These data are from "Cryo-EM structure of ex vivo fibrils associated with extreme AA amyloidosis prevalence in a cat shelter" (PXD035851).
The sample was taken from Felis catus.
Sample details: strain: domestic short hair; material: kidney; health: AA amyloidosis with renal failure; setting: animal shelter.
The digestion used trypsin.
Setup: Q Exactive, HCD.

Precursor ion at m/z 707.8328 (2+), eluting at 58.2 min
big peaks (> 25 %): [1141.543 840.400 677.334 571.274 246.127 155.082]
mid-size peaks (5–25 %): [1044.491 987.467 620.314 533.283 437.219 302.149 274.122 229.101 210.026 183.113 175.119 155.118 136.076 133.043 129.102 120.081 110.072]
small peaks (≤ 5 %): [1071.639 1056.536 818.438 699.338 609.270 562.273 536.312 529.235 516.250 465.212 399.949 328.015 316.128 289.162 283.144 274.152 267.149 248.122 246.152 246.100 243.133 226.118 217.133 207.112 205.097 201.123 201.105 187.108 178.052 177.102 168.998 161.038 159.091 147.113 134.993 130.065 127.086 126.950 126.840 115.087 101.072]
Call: C[+57.0215]LPGFYGSPFGGR
Confidence: 99%
Alternatives: nothing close
Chemical formula: C65H91N17O17S
Calculated mass: 1413.6500 Da
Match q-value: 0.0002
Protein's organism: Felis catus
Residues the ladder does not order: C1-L2, P9-F10
Explained peaks: 175.119 = y1 | 289.162 = y3 | 533.283 = y5 | 620.314 = y6 | 677.334 = y7 | 840.400 = y8 | 987.467 = y9 | 1044.491 = y10 | 1141.543 = y11 | 571.274 = y11^2 | 274.122 = b2 | 302.149 = y6-NH3^2 | 562.273 = y11-H2O^2 | 133.043 = a1 | 246.127 = a2 | 127.086 = internal PG-CO | 155.082 = internal PG | 177.102 = internal GF-CO | 205.097 = internal GF | 465.212 = internal PGFY | 609.270 = internal PGFYGS | 120.081 = Imm-F | 136.076 = Imm-Y